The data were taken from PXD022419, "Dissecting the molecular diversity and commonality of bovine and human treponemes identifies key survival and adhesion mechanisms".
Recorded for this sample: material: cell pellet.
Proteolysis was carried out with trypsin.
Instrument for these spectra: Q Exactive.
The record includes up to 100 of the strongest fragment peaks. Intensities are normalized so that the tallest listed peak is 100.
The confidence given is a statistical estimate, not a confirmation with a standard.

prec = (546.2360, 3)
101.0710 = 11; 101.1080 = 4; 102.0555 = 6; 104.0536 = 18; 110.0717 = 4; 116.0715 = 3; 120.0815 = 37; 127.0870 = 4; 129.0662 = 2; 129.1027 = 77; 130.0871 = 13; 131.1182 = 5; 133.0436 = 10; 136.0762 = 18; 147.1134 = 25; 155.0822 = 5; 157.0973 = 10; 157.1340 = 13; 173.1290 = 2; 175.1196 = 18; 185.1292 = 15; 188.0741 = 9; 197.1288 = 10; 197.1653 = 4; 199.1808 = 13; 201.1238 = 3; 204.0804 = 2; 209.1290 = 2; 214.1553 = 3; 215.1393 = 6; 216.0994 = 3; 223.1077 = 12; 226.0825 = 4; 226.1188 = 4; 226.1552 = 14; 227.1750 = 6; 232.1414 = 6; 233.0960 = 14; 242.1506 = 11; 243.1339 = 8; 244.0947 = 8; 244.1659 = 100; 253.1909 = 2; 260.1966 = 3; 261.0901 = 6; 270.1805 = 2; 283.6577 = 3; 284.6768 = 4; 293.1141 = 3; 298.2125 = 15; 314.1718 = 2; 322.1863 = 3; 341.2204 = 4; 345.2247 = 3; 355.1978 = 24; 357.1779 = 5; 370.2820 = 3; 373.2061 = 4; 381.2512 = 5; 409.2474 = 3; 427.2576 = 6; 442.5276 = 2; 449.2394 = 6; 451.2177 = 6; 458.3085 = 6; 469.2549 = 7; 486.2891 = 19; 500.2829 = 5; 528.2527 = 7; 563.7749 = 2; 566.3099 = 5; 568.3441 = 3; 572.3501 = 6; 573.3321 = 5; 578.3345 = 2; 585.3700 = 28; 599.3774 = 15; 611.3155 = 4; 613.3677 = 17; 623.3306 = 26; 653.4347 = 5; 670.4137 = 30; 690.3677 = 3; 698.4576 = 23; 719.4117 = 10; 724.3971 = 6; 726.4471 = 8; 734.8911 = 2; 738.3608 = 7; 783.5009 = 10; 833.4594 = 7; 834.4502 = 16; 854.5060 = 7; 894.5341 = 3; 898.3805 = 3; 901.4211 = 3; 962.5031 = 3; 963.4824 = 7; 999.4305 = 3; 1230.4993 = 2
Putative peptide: GVSYC[Carbamidomethyl]ATC[Carbamidomethyl]DGPFFR
Match confidence: 99%
Mods: carbamidomethylation on C5 and carbamidomethylation on C8 | Formula: C71H101N19O22S2 | Theoretical neutral mass: 1635.6810 Da | Mass error: +3.2 ppm | Share of listed intensity explained: 24% | Cleavages seen: 10 of 13 | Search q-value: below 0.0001 | Neutral mass: 1635.686 Da | Order taken from the database: G1-V2, S3-Y4, C5-A6
Assigned peaks: 120.0815 = immonium F | 129.1027 = a2 | 133.0436 = immonium C(cam) | 136.0762 = immonium Y | 157.0973 = b2 | 175.1196 = y1 | 226.1188 = b3-H2O | 283.6577 = y4(2+) | 322.1863 = y2 | 469.2549 = y3 | 566.3099 = y4 | 623.3306 = y5 | 738.3608 = y6 | 898.3805 = y7 | 999.4305 = y8 | 1230.4993 = y10
Apparently also in the isolation window: KKNEILQLAILEPK (3+), giving 147.1134 = y1 | 244.1659 = y2 | 373.2061 = y3 | 486.2891 = y4 | 500.2829 = b4 | 599.3774 = y5 | 613.3677 = b5 | 670.4137 = y6 | 726.4471 = b6 | 783.5009 = y7 | 854.5060 = b7